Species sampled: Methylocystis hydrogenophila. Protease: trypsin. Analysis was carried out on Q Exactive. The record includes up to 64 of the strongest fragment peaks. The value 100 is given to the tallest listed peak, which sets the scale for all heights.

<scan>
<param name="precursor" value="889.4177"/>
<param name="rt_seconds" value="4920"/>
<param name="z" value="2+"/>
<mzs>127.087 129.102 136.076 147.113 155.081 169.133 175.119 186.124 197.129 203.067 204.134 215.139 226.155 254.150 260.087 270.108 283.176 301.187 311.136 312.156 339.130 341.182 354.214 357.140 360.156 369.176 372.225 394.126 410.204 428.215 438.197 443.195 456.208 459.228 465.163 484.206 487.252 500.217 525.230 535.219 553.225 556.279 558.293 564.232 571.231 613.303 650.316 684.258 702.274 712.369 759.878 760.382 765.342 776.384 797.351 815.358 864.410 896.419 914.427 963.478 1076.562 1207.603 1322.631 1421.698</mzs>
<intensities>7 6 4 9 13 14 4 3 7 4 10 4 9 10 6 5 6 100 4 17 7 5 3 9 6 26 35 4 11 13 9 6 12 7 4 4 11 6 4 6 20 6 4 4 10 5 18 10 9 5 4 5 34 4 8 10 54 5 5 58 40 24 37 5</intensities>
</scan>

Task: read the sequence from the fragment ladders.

The precursor, m/z 889.4177 with charge state 2+, has neutral mass 1776.821 Da.

y ladder (C-terminus first), start = water + proton (19.018):
y1 147.113: +128.095 = K
y2 204.134: +57.021 = G
y3 301.187: +97.053 = P
y4 372.225: +71.038 = A
y5 487.252: +115.027 = D
y6 650.316: +163.064 = Y
y7 765.342: +115.026 = D
y8 864.410: +99.068 = V
y9 963.478: +99.068 = V
y10 1076.562: +113.084 = L/I
y11 1207.603: +131.041 = M
y12 1322.631: +115.028 = D
y13 1421.698: +99.067 = V
Last y ion to MH+: 356.13 = an unassigned stretch

b ions in order from the N-terminus, measured from a proton (1.007):
b2 203.067: +202.060 = a gap that fits A + M, or D + S (order open)
b3 260.087: +57.020 = G
b4 357.140: +97.053 = P
b5 456.208: +99.068 = V
b6 571.231: +115.023 = D
b7 702.274: +131.043 = M
b8 815.358: +113.084 = L/I
b9 914.427: +99.069 = V

Sequence with mass gaps: <gap 202.060>GPVDMLVVDYDAPGK. Read L as L or I.

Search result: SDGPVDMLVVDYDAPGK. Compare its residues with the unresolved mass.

- SD: calculated 202.059, observed 202.060
Whole peptide: calculated 1776.824 Da, measured 1776.821.

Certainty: 99%
What each peak is: y3 at 301.19, y9 at 963.48, y8 at 864.41, y10 at 1076.56, y12 at 1322.63, y4 at 372.23, y7 at 765.34, DGPV internal at 369.18, y11 at 1207.60, b6-H2O at 553.23, y6 at 650.32, PVD internal at 312.16, PV-CO internal at 169.13, GP internal at 155.08, a5 at 428.22, b5 at 456.21, y5 at 487.25, b6 at 571.23, y2 at 204.13, b8 at 815.36, b7-H2O at 684.26, GPV internal at 254.15, b5-H2O at 438.20, b7 at 702.27, b4 at 357.14, y1 at 147.11, b8-H2O at 797.35, VDML internal at 459.23, GP-CO internal at 127.09, b4-H2O at 339.13, PV internal at 197.13, y1-H2O at 129.10, b3 at 260.09, PVDM internal at 443.20, DML internal at 360.16, PVDML internal at 556.28, y3-H2O at 283.18, b9 at 914.43, b9-H2O at 896.42, y13 at 1421.70, y14++ isotope at 760.38, DGP internal at 270.11, b2 at 203.07, DYDA internal at 465.16, y14++ at 759.88, DYD internal at 394.13, imm. Y at 136.08, y2-H2O at 186.12, y4-H2O at 354.21